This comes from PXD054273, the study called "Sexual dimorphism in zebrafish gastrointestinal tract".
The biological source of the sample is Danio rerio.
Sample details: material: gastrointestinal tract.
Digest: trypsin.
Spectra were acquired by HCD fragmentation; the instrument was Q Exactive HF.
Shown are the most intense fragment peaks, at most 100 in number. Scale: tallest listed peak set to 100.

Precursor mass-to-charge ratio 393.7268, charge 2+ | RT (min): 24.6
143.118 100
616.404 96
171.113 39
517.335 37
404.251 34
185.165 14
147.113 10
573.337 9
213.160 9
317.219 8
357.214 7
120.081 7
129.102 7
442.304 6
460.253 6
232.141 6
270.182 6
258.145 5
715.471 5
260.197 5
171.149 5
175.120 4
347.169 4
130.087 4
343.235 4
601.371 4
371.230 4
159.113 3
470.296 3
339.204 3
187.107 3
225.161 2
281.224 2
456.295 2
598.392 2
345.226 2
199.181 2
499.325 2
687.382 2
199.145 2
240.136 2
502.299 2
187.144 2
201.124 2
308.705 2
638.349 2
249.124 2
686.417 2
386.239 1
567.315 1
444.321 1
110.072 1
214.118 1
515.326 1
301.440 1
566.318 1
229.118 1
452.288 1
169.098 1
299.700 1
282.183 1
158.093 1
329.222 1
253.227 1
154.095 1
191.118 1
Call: VNLDGLR
P(correct): 70%
Not ruled out: VIGGIDGR, probability 5%
More than one peptide fits the precursor and some of the fragments.
Peak labels (top candidate): y1 (175.120), y3 (345.226), y4 (460.253), y5 (573.337), y6 (687.382), b2 (214.118), y1-17 (158.093)